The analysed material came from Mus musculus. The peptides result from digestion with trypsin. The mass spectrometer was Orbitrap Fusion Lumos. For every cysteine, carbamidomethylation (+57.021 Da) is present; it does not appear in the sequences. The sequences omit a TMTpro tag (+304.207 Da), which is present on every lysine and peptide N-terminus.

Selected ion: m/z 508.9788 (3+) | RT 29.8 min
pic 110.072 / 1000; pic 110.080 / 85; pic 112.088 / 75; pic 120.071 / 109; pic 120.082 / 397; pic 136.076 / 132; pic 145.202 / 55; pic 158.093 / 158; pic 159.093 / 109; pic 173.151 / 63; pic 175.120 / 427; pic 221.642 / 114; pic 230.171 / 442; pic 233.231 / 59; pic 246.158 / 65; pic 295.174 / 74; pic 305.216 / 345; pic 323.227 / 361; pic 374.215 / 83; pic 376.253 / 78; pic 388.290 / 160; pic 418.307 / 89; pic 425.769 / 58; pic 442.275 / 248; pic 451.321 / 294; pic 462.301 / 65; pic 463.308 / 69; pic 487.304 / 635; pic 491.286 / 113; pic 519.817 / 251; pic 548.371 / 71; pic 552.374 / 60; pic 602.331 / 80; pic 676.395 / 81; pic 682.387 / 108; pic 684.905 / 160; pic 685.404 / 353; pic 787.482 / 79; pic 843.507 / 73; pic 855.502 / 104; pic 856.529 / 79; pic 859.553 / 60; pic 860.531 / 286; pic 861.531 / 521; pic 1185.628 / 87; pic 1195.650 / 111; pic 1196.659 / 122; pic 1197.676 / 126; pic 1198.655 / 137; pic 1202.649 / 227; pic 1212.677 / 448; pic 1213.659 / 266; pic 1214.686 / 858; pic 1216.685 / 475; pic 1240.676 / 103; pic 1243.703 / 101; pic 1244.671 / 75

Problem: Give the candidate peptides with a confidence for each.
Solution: WKDIQAR - near certain

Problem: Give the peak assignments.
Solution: 175.120 (y1), 246.158 (y2), 374.215 (y3), 487.304 (y4), 602.331 (y5), 491.286 (b1), 462.301 (b2^2), 519.817 (b3^2), 158.093 (y1-17), 463.308 (a1), 112.088 (immonium R-17), 159.093 (immonium W), 305.216 (whole tag)

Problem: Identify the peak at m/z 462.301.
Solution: For m/z 462.301, the assignment is b2^2: the first 2 residues (WK), charge 2+.